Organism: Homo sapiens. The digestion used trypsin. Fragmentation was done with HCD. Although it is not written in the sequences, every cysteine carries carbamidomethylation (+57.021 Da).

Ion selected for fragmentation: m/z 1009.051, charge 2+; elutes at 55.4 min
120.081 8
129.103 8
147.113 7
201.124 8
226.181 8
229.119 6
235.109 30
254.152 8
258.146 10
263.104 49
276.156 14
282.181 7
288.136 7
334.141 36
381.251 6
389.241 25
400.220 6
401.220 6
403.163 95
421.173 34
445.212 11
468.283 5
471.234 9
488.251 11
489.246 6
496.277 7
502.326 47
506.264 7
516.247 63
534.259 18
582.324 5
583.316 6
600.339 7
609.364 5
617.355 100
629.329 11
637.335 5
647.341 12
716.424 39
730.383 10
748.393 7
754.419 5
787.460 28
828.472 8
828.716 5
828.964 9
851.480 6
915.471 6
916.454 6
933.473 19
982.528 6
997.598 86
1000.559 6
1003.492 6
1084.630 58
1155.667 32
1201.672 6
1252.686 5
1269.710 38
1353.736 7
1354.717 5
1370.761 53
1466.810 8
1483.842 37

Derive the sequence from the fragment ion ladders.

Precursor record: m/z 1009.051 | charge 2+ | neutral mass 2016.087 Da.

Reading from the C-terminal end, the y series starts at water plus a proton (19.018):
y1 147.113: +128.095 = K
y2 276.156: +129.043 = E
y3 389.241: +113.085 = L/I
y4 502.326: +113.085 = L/I
y5 617.355: +115.029 = a gap consistent with D
y6 716.424: +99.069 = V
y7 787.460: +71.036 = A
y9 997.598: +210.138 = a mass that would fit L/I + P
y10 1084.630: +87.032 = S
y11 1155.667: +71.037 = A
y12 1269.710: +114.043 = N
y13 1370.761: +101.051 = T
y14 1483.842: +113.081 = L/I
What is left from the last y ion to MH+: 533.25 = a gap of unknown composition

b series, N-terminal residue first, counted from a proton (1.007):
b2 263.104: +262.097 = a mass that would fit D + F, or M + M
b3 334.141: +71.037 = A
b4 421.173: +87.032 = S
b5 534.259: +113.086 = L/I
b6 647.341: +113.082 = L/I
b7 748.393: +101.052 = T
b9 933.473: +185.080 = a mass that would fit A + N, or G + Q

These steps get as far as [gap 262.097]ASLLTNAS[gap 210.138]AV[gap 115.029]LLEK, leaving the gaps open. Each L may be isoleucine.

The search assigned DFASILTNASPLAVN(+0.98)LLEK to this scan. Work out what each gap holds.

- DF: calculated 262.095, observed 262.097
- PL: calculated 210.137, observed 210.138
- N(+0.98): calculated 115.027, observed 115.029
Its calculated mass is 2016.078 Da, and the precursor gives 2016.087.

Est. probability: 0.99
Labelled peaks: 617.355: y5 | 403.163: b4-H2O | 997.598: y9 | 516.247: b5-H2O | 1084.630: y10 | 1370.761: y13 | 263.104: b2 | 502.326: y4 | 716.424: y6 | 1269.710: y12 | 1483.842: y14 | 334.141: b3 | 421.173: b4 | 1155.667: y11 | 235.109: a2 | 787.460: y7 | 389.241: y3 | 933.473: b9 | 534.259: b5 | 276.156: y2 | 647.341: b6 | 629.329: b6-H2O | 730.383: b7-H2O | 258.146: y2-H2O | 201.124: internal-SI | 120.081: immonium F | 1466.810: y14-NH3 | 129.103: y1-H2O | 147.113: y1 | 1353.736: y13-NH3 | 506.264: a5 | 748.393: b7 | 496.277: internal-PLAVN(+0.98) | 282.181: internal-PLA | 381.251: internal-PLAV | 229.119: internal-N(+0.98)L | 400.220: internal-LTNA | 1252.686: y12-NH3 | 609.364: internal-PLAVN(+0.98)L